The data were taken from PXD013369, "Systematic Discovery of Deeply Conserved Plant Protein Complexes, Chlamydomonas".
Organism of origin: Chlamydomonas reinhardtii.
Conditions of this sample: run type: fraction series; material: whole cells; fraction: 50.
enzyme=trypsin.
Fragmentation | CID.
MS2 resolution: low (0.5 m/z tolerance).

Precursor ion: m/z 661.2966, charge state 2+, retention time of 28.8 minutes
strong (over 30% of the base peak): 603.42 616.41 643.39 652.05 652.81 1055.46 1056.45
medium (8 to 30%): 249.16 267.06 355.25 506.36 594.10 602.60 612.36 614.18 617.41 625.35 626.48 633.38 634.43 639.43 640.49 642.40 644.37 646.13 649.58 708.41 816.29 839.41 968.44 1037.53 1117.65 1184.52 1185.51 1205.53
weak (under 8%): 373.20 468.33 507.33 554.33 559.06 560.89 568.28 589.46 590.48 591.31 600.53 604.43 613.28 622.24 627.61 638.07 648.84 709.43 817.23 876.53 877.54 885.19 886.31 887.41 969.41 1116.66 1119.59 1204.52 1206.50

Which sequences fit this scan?
HESEMSDAFIR (99%)

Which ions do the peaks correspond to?
y4 = 506.36 | y6 = 708.41 | y7 = 839.41 | y8 = 968.44 | y9 = 1055.46 | y10 = 1184.52 | b2 = 267.06 | b5 = 614.18 | b7 = 816.29 | y9-H2O = 1037.53 | b2-H2O = 249.16 | prec-H2O++ = 652.05 | y4 isotope = 507.33 | y6 isotope = 709.43 | b7 isotope = 817.23 | y8 isotope = 969.41 | y9 isotope = 1056.45 | y10 isotope = 1185.51